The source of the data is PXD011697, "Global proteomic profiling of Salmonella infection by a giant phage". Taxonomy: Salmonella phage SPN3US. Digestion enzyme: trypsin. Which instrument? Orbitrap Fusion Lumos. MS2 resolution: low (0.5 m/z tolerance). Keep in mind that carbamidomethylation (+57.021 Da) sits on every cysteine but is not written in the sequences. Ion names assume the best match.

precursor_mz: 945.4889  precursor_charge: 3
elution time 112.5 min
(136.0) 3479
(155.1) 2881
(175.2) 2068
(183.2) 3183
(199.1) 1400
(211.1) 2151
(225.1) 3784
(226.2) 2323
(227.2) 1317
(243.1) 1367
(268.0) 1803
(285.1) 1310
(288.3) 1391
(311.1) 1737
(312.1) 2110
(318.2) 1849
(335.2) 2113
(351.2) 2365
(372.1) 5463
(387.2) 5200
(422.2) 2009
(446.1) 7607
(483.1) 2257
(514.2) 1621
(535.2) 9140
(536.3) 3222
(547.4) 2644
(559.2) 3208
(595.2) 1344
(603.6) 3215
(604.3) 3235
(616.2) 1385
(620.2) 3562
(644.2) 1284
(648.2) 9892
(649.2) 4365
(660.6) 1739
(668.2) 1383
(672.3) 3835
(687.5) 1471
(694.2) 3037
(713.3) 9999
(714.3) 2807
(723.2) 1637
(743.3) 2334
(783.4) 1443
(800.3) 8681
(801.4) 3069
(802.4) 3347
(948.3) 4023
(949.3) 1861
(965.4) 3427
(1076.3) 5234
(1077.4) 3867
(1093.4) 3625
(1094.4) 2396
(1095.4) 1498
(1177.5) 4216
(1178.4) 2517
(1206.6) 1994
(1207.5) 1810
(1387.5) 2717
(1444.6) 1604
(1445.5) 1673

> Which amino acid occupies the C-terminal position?
R (arginine).

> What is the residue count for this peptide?
25 residues in total.

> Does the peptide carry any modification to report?
No, none.

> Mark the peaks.
175.2 y(1) +R; 387.2 y(3) +VL; 616.2 y(5) +ND; 713.3 y(6) +P; 800.3 y(7) +S; 1076.3 y(9) +EF; 1177.5 y(10) +T; 1387.5 y(12) +PL; 694.2 y(12)++; 1444.6 y(13) +G; 723.2 y(13)++; 225.1 b(2) +SH; 372.1 b(3) +F; 535.2 b(4) +Y; 268.0 b(4)++; 648.2 b(5) +I; 802.4 b(7) +PG; 965.4 b(8) +Y; 483.1 b(8)++; 1093.4 b(9) +Q; 547.4 b(9)++; 1206.6 b(10) +L; 603.6 b(10)++; 660.6 b(11)++ +L; 783.4 y(7)-NH3; 136.0 imm. Y; 536.3 b(4) iso1; 649.2 b(5) iso1; 714.3 y(6) iso1; 801.4 y(7) iso1; 1077.4 y(9) iso1; 1094.4 b(9) iso1; 1178.4 y(10) iso1; 1207.5 b(10) iso1; 1445.5 y(13) iso1

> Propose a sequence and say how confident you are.
#1 SHFYIPGYQLLAGPLTEFSPNDVLR | 99%